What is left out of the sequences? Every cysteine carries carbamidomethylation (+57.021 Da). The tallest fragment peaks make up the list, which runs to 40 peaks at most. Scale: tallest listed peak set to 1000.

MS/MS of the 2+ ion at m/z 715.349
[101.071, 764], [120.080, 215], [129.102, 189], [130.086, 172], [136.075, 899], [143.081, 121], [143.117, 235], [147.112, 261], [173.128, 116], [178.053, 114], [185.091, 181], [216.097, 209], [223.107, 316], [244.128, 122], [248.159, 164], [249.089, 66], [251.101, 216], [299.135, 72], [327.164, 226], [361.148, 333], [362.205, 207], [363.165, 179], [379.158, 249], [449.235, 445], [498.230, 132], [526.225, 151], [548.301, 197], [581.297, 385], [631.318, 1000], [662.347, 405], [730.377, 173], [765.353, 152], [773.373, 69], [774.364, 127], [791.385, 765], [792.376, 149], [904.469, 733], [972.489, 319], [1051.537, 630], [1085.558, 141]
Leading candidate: YSQFLENVSNTK 99%
Formula: C63H96N16O22 | Backbone bonds with an ion: 10 of 11 | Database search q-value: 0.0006 | Species: Dictyostelium discoideum | Observed mass: 1428.683 Da | Order not shown by the fragments: Y1-S2
Peaks accounted for:
[101.071, 764] <immonium Q>, [120.080, 215] <immonium F>, [129.102, 189] <y1-H2O>, [130.086, 172] <y1-NH3>, [136.075, 899] <immonium Y>, [143.081, 121] <none>, [143.117, 235] <none>, [147.112, 261] <y1>, [173.128, 116] <none>, [178.053, 114] <none>, [185.091, 181] <none>, [216.097, 209] <internal SQ>, [223.107, 316] <a2>, [244.128, 122] <none>, [248.159, 164] <y2>, [249.089, 66] <none>, [251.101, 216] <b2>, [299.135, 72] <none>, [327.164, 226] <none>, [361.148, 333] <b3-H2O>, [362.205, 207] <y3>, [363.165, 179] <internal SQF>, [379.158, 249] <b3>, [449.235, 445] <y4>, [498.230, 132] <a4>, [526.225, 151] <b4>, [548.301, 197] <y5>, [581.297, 385] <y10-H2O^2+>, [631.318, 1000] <none>, [662.347, 405] <y6>, [730.377, 173] <none>, [765.353, 152] <none>, [773.373, 69] <y7-H2O>, [774.364, 127] <y7-NH3>, [791.385, 765] <y7>, [792.376, 149] <none>, [904.469, 733] <y8>, [972.489, 319] <none>, [1051.537, 630] <y9>, [1085.558, 141] <none>

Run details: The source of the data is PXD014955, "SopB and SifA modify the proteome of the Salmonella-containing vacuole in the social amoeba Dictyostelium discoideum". The study's record names Dictyostelium discoideum and Salmonella enterica subsp. enterica serovar Typhimurium str. 14028S. Experimental condition: fraction: gel slice 4. Proteins were proteolysed with trypsin. The measurements used Q Exactive as the mass spectrometer and HCD for fragmentation.